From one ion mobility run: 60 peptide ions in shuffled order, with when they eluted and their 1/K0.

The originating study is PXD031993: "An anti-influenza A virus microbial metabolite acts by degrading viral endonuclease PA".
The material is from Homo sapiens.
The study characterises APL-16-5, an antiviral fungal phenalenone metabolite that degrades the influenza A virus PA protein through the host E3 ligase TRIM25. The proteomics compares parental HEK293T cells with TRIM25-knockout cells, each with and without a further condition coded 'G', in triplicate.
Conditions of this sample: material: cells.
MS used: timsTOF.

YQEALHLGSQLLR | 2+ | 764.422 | 46.7 min | 1.062
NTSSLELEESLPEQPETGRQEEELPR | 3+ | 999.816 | 47.9 min | 1.030
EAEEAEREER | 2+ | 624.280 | 6.5 min | 0.916
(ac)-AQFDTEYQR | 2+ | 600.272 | 34.4 min | 0.924
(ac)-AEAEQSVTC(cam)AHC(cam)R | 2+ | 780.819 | 11.1 min | 1.032
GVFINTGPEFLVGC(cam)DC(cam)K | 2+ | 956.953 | 68.8 min | 1.146
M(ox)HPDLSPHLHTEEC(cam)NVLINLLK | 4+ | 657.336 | 61.4 min | 0.928
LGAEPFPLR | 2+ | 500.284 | 46.8 min | 0.815
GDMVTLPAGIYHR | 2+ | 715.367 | 46.2 min | 1.029
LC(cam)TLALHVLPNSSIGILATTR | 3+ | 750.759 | 74.3 min | 0.945
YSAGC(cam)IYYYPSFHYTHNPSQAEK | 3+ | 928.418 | 42.5 min | 1.012
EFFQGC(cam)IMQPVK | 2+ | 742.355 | 55.1 min | 1.002
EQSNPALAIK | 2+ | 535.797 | 23.3 min | 0.865
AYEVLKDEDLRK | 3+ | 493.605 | 21.0 min | 0.790
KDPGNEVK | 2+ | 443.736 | 3.5 min | 0.789
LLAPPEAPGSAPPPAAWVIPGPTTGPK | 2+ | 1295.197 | 76.8 min | 1.346
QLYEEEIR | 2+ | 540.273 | 25.0 min | 0.905
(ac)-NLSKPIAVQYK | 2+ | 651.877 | 26.4 min | 0.997
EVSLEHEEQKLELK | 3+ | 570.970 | 31.5 min | 0.845
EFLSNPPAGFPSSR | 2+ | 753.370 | 48.5 min | 1.005
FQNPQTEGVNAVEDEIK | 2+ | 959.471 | 47.1 min | 1.140
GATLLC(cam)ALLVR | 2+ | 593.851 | 75.5 min | 0.921
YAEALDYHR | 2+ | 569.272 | 17.1 min | 0.904
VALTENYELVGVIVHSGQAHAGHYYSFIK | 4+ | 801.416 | 70.1 min | 1.067
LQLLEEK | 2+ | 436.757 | 31.8 min | 0.802
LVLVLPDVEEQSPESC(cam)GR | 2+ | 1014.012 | 67.0 min | 1.185
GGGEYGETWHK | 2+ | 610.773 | 11.9 min | 0.927
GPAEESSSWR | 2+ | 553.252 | 13.6 min | 0.852
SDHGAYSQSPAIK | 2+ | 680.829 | 10.1 min | 0.951
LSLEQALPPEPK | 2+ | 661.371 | 49.6 min | 0.939
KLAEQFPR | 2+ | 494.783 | 16.0 min | 0.844
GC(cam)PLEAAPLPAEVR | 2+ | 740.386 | 48.5 min | 1.007
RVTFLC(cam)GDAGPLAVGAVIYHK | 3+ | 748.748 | 63.7 min | 1.055
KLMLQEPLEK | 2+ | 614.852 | 31.7 min | 0.954
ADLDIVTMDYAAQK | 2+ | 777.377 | 55.1 min | 1.038
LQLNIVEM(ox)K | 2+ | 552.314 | 40.1 min | 0.914
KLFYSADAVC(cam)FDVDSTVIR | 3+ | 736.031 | 65.8 min | 0.923
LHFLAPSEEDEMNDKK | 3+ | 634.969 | 29.9 min | 0.898
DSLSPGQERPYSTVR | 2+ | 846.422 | 20.2 min | 1.069
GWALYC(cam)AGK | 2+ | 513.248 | 39.3 min | 0.855
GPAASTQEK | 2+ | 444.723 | 4.5 min | 0.775
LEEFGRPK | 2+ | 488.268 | 12.6 min | 0.843
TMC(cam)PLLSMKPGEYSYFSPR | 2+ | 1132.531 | 66.1 min | 1.250
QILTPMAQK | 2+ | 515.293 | 27.0 min | 0.855
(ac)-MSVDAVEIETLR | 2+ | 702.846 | 46.5 min | 0.993
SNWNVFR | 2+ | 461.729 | 40.0 min | 0.797
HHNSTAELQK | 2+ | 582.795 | 5.2 min | 0.884
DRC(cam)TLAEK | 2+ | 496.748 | 7.1 min | 0.851
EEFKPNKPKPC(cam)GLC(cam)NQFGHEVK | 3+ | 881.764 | 20.4 min | 0.968
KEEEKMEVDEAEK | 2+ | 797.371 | 7.6 min | 1.029
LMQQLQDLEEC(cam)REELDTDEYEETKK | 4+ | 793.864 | 52.4 min | 0.963
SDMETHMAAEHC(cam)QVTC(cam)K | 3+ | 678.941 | 11.7 min | 0.917
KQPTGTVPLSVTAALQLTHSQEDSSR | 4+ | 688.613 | 56.0 min | 0.967
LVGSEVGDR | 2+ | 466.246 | 11.8 min | 0.796
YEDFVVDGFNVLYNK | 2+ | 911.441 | 78.6 min | 1.153
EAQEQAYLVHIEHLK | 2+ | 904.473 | 39.8 min | 1.168
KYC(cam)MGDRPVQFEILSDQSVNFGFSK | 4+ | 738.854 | 67.2 min | 0.865
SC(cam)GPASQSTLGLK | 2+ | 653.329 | 23.4 min | 0.959
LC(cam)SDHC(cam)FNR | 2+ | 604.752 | 8.6 min | 0.925
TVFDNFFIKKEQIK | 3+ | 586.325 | 57.2 min | 0.885